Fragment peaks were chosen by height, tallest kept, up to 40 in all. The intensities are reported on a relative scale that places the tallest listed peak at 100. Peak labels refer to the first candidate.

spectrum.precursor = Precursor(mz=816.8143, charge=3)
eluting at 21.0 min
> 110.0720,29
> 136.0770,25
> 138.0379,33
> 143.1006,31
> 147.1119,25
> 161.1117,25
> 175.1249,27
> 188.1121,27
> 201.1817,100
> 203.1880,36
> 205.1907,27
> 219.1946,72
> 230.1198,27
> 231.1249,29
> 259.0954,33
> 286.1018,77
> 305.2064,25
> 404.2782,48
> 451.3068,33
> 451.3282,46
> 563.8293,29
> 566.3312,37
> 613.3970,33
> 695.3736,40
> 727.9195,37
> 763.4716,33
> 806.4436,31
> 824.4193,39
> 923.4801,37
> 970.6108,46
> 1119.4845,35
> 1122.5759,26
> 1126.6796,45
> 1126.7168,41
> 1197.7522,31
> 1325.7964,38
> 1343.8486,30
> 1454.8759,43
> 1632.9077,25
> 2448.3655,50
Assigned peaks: 451.3068 = y1 +K[+304.2054], 566.3312 = y2 +D, 695.3736 = y3 +E, 824.4193 = y4 +E, 923.4801 = y5 +V, 1122.5759 = y7 +QA, 404.2782 = b1 +[+304.2054]-V, 970.6108 = b6, 1126.6796 = b8 +VG, 1454.8759 = b11 +VTQ, 727.9195 = b11^2+, 2448.3655 = prec
Proposed sequence: [+304.2054]-VIRPAEVGVTQAVEEDK[+304.2054] (confidence 90%)
Theoretical neutral mass: 2447.3845 Da
Precursor mass error: +14.9 ppm
Backbone bonds with an ion: 10 of 16
Organism: Arachis hypogaea
Stretches of unproven order: I2-E6, V7-G8, V9-T10

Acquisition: Sample origin: Arachis hypogaea. Recorded for this sample: run type: fraction series; material: shell; extract: high-pH reversed-phase peptide fraction; itraq channels: mixed treatment conditions. The proteins had been digested by trypsin. Tandem mass spectra were obtained on TripleTOF 5600.